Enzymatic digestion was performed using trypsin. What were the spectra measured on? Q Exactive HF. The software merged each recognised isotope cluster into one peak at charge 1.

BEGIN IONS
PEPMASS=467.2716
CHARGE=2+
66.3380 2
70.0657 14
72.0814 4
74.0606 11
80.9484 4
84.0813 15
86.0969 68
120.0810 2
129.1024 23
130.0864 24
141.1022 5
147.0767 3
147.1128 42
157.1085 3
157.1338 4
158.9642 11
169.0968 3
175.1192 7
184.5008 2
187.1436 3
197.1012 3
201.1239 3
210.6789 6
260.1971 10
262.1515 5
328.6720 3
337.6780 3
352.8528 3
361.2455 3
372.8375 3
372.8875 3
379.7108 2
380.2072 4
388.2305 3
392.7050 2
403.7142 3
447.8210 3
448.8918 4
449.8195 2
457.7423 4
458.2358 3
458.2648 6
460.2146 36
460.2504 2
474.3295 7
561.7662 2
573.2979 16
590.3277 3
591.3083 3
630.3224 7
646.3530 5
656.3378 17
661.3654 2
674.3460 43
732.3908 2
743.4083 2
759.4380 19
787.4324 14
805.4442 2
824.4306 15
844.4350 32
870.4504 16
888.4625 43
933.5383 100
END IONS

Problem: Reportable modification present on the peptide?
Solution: The answer is no.

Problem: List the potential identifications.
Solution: RSTDITIK (secure)

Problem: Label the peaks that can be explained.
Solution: y1 = 147.1128, y2 = 260.1971, y3 = 361.2455, y4 = 474.3295, b4 = 460.2146, b5 = 573.2979, b6 = 674.3460, b6++ = 337.6780, b7 = 787.4324, y1-H2O = 129.1024, y1-NH3 = 130.0864, b6-H2O = 656.3378, b6-H2O++ = 328.6720, a6 = 646.3530, a7 = 759.4380, precursor-H2O++ = 458.2648, precursor = 933.5383, immonium T = 74.0606, immonium K-NH3 = 84.0813, immonium L/I = 86.0969

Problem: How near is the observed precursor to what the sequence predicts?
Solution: Error -0.5 ppm vs. calculated m/z 467.2718.

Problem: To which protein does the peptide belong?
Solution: Zinc-ribbon domain-containing protein (NVIE_018880, A0A060HRI8), residues 63 to 70.

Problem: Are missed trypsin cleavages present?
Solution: Yes: after R1 (1 in all).